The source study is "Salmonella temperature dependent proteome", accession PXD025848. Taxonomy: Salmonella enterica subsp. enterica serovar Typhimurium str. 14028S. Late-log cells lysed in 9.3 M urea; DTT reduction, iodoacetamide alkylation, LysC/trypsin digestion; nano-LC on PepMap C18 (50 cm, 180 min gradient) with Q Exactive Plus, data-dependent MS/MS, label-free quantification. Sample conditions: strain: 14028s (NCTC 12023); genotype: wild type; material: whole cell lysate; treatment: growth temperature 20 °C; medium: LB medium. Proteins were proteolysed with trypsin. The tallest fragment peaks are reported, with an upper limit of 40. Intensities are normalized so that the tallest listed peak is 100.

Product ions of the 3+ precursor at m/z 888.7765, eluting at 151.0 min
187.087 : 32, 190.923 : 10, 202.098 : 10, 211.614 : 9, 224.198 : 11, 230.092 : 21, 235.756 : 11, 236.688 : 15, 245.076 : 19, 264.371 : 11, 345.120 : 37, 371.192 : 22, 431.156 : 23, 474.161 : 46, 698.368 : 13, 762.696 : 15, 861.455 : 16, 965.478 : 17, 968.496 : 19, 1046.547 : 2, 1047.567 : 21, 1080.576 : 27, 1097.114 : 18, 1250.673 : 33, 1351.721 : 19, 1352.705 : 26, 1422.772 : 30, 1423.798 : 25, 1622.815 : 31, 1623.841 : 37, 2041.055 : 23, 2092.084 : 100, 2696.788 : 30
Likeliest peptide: (carb)-WDEVGVDVVAEATGIFLTDETARK (about even)
Ion assignments: 1080.576 (y9); 1250.673 (y11); 1351.721 (y12); 1422.772 (y13); 1622.815 (y15); 861.455 (y16++); 968.496 (y18++); 2092.084 (y20); 1046.547 (y20++); 230.092 (b1); 345.120 (b2); 474.161 (b3); 202.098 (a1); 245.076 (internal DE); 371.192 (internal VGVD)